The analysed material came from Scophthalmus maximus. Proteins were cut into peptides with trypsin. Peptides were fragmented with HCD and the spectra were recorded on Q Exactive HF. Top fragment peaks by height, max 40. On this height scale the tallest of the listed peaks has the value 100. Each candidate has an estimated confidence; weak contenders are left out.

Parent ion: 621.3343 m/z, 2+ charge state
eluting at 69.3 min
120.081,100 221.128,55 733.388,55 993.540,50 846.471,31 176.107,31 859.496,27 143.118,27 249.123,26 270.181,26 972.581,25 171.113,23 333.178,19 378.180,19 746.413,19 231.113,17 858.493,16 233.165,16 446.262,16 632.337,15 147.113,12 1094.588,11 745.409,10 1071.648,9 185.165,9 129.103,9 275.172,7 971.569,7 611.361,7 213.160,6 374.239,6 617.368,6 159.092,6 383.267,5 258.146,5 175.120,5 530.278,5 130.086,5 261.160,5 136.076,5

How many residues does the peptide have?
It contains 10 residues.

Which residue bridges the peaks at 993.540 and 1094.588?
The separation is 101.048, consistent with threonine (T) at residue mass 101.048.

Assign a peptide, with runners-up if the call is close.
FTFITWIGEK
Confidence in the match: 0.99

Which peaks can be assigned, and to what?
120.08 -> imm(F), 129.10 -> y1-H2O, 130.09 -> y1-NH3, 147.11 -> y1, 159.09 -> imm(W), 221.13 -> a2, 231.11 -> b2-H2O, 233.17 -> int. FI-CO, 249.12 -> b2, 258.15 -> y2-H2O, 261.16 -> int. FI, 333.18 -> y3, 378.18 -> b3-H2O, 446.26 -> y4, 632.34 -> y5, 733.39 -> y6, 846.47 -> y7, 993.54 -> y8, 1094.59 -> y9
Probable second peptide in the scan: GIVLLEELVQK/2 at m/z 620.88, with 171.11 -> b2, 270.18 -> b3, 275.17 -> y2, 374.24 -> y3, 383.27 -> b4, 745.41 -> y6, 858.49 -> y7